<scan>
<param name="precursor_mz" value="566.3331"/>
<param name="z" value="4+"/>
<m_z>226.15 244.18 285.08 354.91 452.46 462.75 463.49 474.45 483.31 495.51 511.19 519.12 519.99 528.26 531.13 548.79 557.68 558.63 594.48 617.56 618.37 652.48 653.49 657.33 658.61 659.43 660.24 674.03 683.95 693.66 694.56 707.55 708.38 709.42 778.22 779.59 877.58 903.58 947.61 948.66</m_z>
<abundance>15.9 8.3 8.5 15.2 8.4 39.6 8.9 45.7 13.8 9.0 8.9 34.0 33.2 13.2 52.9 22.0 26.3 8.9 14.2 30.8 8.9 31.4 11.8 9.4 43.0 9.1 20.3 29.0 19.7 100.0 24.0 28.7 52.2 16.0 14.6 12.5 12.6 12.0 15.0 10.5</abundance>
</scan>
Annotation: 226.15 is y2-H2O, 244.18 is y2, 285.08 is b4, 354.91 is y7^2, 462.75 is y15^3, 474.45 is y10^2, 483.31 is y5, 495.51 is b17^3, 519.12 is b18^3, 617.56 is y20^3, 652.48 is b8, 653.49 is b8+i, 658.61 is b15^2, 660.24 is y21^3, 674.03 is b23^3, 683.95 is y22^3, 693.66 is y15^2, 708.38 is y7, 709.42 is y7+i, 778.22 is b18^2, 779.59 is y8, 877.58 is b10, 947.61 is y10, 948.66 is y10+i
Peptide call: AAAAKPAAPKPAAAKPAAPQPAAPK
Reliability: probable
Modifications: none; Formula: C103H172N30O27; Monoisotopic mass: 2261.3008 Da; Error: +1.1 ppm; Share of listed intensity explained: 68%; Bonds covered: 10 of 24; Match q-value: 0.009; Species: Chlamydomonas reinhardtii; Measured neutral mass: 2261.303 Da; Stretches of unproven order: P6-A8, P9-K10, P11-K15, P16-A17, P19-Q20, P21-A23, P24-K25

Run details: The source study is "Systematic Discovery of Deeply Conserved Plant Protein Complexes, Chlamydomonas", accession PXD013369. Species of origin: Chlamydomonas reinhardtii. Conditions of this sample: run type: fraction series; strain: UTEX 2337 (cell wall-less); material: whole cells; extract: nuclear extract (CelLytic PN kit); method: size exclusion fractionation (BioSep-SEC-s4000), Orbitrap Fusion; fraction: 34. The peptides come from proteins digested with trypsin. Fragments were measured at unit resolution, so match them within 0.5 m/z.